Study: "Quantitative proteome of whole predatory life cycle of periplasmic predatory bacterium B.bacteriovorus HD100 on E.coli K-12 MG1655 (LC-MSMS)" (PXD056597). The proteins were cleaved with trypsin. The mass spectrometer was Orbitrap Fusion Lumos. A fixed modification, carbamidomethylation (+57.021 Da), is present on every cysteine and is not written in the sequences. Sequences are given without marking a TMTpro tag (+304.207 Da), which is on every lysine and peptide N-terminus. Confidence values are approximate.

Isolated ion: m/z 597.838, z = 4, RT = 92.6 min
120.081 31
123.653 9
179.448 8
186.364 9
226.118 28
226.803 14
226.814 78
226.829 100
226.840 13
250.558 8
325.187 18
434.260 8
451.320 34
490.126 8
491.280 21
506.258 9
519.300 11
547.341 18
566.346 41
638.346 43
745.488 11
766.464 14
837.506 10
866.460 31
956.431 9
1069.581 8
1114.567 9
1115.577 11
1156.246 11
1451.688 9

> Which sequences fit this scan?
  DAFLDFTPQVLASLDK: 0.99

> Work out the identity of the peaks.
638.346 b3; 566.346 y2; 451.320 y1; 866.460 b5; 120.081 imm F; 491.280 b2; 325.187 internal PQV; 766.464 y4; 1115.577 b7+i; 837.506 y5; 1114.567 b7

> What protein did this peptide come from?
Flagellar assembly protein T C-terminal domain-containing protein (Bd2076, Q6MLD6), residues 204 to 219.

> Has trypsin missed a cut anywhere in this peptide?
Zero.

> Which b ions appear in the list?
b2, b3, b5 and b7.